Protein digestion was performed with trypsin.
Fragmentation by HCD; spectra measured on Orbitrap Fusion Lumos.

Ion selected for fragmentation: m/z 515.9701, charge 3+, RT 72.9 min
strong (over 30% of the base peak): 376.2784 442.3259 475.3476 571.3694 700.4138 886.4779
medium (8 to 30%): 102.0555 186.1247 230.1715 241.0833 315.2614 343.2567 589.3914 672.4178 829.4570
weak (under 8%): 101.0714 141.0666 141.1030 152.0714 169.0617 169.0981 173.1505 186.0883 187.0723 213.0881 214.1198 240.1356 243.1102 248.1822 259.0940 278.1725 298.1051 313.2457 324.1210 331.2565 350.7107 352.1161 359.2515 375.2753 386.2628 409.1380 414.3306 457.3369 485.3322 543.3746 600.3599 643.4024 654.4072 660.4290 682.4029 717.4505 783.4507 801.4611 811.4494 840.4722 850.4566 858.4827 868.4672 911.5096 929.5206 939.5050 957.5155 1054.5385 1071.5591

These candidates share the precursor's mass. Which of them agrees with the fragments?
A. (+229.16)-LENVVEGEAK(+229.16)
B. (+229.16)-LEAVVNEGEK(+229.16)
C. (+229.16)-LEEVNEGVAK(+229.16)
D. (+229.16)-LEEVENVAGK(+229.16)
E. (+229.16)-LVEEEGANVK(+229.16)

The answer is (+229.16)-LVEEEGANVK(+229.16), option E. b and y ions matched to peaks: 2 for A, 2 for B, 3 for C, 5 for D and 13 for E.

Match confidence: 99%
Fragment assignments: Imm-E at 102.0555 | int EG-H2O at 169.0617 | int AN at 186.0883 | int NV-CO at 186.1247 | int EG at 187.0723 | int NV at 214.1198 | tag ion at 230.1715 | int EE-H2O at 241.0833 | int GAN at 243.1102 | int EE at 259.0940 | a(1) at 315.2614 | b(1) at 343.2567 | y(1)-NH3 at 359.2515 | y(1) at 376.2784 | a(2) at 414.3306 | b(2) at 442.3259 | y(2)-H2O at 457.3369 | y(2) at 475.3476 | a(3) at 543.3746 | b(3) at 571.3694 | y(3) at 589.3914 | y(4)-NH3 at 643.4024 | y(4) at 660.4290 | a(4) at 672.4178 | b(4)-H2O at 682.4029 | b(4) at 700.4138 | y(5) at 717.4505 | a(5) at 801.4611 | b(5)-H2O at 811.4494 | b(5) at 829.4570 | a(6) at 858.4827 | b(6)-H2O at 868.4672 | b(6) at 886.4779 | a(7) at 929.5206 | b(7)-H2O at 939.5050 | b(7) at 957.5155 | b(8)-NH3 at 1054.5385 | b(8) at 1071.5591